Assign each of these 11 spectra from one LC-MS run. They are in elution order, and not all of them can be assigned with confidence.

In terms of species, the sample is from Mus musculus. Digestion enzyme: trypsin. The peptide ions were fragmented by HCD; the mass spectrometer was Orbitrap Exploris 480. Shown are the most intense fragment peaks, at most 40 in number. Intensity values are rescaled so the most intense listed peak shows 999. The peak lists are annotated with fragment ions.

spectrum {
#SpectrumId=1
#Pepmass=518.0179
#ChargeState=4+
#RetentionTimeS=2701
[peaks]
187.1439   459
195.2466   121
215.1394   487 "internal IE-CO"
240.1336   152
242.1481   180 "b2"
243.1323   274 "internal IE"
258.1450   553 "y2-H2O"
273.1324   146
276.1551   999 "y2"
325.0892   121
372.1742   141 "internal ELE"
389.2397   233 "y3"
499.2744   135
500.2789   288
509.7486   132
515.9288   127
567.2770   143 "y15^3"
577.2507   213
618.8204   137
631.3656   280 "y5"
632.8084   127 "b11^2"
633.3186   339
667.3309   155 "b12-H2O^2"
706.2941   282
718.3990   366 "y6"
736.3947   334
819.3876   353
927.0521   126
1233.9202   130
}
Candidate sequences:
1. LQKEVETHANNSSIELEK (90%)
Cleavages seen: 7 of 17
Protein's organism: Mus musculus
Order not fixed by the main ion series: L1-Q2, E4-N11, I14-E15, E17-K18

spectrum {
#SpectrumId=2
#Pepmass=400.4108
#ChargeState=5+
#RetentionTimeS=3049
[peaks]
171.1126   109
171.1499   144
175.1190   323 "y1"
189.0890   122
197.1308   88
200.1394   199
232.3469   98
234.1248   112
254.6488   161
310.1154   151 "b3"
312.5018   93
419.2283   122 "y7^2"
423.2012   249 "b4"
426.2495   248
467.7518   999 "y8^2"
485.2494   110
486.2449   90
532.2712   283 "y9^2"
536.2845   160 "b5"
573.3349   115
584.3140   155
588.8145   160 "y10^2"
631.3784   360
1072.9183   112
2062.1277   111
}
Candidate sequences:
1. GDHLLATNLEPQRPSHGR (90%)
Cleavages seen: 8 of 17
Protein's organism: Mus musculus
Order not fixed by the main ion series: G1-H3, A6-N8, Q12-G17

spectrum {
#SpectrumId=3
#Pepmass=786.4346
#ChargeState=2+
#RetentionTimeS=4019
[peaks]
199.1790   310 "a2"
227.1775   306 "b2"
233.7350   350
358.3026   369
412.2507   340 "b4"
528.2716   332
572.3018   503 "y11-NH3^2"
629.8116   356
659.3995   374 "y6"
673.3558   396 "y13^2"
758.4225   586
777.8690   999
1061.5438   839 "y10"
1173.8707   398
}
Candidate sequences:
1. LLGQVSAEDLAAEKK (90%)
Cleavages seen: 4 of 14
Protein's organism: Mus musculus
Order not fixed by the main ion series: G3-Q4, S6-D9, L10-K15

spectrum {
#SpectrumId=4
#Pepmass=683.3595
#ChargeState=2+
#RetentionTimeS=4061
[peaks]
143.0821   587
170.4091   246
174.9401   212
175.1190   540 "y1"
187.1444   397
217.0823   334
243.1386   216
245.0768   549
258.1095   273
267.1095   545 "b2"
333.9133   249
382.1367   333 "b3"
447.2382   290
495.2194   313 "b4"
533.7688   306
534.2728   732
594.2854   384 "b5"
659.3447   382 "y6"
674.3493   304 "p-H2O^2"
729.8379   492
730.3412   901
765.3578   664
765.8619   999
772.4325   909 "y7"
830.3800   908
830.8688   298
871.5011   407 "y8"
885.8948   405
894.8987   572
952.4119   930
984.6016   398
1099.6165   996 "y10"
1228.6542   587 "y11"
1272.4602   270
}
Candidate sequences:
1. HEDLVLGEQIGR (99%)
Cleavages seen: 7 of 11
Protein's organism: Mus musculus
Order not fixed by the main ion series: G7-G11

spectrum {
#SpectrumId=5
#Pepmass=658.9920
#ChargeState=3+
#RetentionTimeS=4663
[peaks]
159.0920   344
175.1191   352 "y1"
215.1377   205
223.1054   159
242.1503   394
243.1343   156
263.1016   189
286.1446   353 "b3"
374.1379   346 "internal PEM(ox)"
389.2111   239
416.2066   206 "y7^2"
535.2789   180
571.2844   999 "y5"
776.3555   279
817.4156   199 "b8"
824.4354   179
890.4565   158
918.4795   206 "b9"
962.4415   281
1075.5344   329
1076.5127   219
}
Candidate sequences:
1. GIDPPHSLTPEM(ox)IPPSDR (90%)
Cleavages seen: 6 of 17
Protein's organism: Mus musculus
Order not fixed by the main ion series: G1-D3, P4-L8, P10-E11, M12-I13, P14-D17

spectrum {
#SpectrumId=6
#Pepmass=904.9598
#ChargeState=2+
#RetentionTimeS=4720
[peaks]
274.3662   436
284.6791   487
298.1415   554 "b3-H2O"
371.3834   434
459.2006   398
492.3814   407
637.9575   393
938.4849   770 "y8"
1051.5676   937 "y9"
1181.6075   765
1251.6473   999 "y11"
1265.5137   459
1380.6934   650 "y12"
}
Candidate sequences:
1. VSELEAELAEQQHLGR (90%)
Cleavages seen: 4 of 15
Protein's organism: Mus musculus
Order not fixed by the main ion series: V1-L4, A6-E7, A9-R16

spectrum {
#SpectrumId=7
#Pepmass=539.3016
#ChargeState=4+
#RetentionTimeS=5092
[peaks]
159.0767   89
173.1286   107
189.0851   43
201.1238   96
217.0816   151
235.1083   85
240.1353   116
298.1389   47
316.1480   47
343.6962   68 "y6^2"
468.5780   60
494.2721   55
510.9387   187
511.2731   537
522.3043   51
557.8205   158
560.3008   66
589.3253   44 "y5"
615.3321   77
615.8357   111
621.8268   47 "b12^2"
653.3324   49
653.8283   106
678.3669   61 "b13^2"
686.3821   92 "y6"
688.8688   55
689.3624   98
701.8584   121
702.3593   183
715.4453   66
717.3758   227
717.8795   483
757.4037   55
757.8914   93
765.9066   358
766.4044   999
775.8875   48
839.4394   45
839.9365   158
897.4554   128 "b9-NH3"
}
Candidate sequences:
1. NVIKEVSGSRGDLIPVDSLR (60%)

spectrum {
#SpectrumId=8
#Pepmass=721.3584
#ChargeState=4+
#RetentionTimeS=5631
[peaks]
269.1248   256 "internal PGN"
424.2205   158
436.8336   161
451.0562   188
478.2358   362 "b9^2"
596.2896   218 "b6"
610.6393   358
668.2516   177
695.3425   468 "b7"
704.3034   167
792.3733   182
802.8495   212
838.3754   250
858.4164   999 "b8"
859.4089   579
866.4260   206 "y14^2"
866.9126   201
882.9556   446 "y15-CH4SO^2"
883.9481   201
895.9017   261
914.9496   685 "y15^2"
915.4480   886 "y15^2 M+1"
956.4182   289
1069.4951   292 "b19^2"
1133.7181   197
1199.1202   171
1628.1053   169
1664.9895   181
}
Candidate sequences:
1. SNASHVVYPVPGNLEEEEWVRPVM(ox)K (90%)
Cleavages seen: 7 of 24
Protein's organism: Mus musculus
Order not fixed by the main ion series: S1-V6, G12-W19, V20-K25

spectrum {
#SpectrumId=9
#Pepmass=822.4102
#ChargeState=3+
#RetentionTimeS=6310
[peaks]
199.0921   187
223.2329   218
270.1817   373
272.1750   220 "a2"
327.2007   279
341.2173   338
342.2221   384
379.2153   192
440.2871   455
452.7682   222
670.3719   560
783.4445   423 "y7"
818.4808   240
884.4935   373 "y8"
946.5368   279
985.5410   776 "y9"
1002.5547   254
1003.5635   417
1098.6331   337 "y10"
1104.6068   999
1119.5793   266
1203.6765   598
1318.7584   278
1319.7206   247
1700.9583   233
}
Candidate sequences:
1. LWSQEM(ox)LDQGYITTLSGHTLR (90%)
Cleavages seen: 4 of 20
Protein's organism: Mus musculus
Order not fixed by the main ion series: L1-Y11, L15-R21
Probable second peptide in the scan: GLVAVVTGGASGLGLATAK (2+, m/z 821.48): b3 270.1817, b4 341.2173, b5 440.2871, y12 1002.5547

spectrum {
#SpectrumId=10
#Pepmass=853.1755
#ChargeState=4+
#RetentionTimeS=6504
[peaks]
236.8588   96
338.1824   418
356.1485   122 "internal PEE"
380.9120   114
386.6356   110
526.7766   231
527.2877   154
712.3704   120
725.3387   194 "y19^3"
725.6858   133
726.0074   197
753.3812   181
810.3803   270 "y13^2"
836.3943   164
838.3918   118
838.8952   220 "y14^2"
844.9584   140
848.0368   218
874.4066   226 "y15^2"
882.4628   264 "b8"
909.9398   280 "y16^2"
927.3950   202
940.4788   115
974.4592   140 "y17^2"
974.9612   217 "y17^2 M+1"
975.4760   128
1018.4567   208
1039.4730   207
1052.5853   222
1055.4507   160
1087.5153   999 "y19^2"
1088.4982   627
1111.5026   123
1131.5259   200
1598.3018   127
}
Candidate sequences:
1. TPVVQDLELGALPEEAAGGDEDREKEILMER (60%)

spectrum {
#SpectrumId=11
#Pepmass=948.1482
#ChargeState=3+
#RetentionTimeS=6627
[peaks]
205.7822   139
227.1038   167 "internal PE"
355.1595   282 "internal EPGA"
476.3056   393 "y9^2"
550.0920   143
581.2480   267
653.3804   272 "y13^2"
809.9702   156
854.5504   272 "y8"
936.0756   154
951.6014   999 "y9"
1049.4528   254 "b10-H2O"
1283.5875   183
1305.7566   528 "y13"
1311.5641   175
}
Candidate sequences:
1. THLPDDEGTTPFPEPGAEPPLTVGLVR (60%)